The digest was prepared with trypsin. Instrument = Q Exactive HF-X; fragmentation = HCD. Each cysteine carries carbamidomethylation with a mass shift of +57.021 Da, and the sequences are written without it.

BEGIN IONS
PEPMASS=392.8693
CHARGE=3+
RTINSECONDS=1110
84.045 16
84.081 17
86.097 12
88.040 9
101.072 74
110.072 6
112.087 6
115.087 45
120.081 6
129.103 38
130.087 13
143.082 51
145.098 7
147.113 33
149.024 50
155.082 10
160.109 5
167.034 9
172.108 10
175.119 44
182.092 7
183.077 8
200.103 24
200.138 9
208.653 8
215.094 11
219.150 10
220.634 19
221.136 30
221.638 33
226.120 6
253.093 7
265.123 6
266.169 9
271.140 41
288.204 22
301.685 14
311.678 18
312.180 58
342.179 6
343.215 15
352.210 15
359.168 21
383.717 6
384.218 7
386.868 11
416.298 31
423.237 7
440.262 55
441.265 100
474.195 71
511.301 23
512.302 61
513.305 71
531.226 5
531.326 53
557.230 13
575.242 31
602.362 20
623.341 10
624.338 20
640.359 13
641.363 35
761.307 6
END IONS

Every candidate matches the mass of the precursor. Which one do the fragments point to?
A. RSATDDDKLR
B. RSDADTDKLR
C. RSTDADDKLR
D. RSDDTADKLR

Choice D (RSDDTADKLR). Matched b and y ions per candidate: 7 for A, 8 for B, 7 for C and 13 for D.

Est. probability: 0.99
Peak labels: 175.119 y1; 288.204 y2; 416.298 y3; 208.653 y3²⁺; 531.326 y4; 266.169 y4²⁺; 602.362 y5; 301.685 y5²⁺; 352.210 y6²⁺; 359.168 b3; 474.195 b4; 575.242 b5; 761.307 b7; 200.138 y3-NH3²⁺; 557.230 b5-H2O; 386.868 precursor-H2O³⁺; 84.081 imm(K-NH3); 86.097 imm(L/I); 88.040 imm(D); 112.087 imm(R-NH3)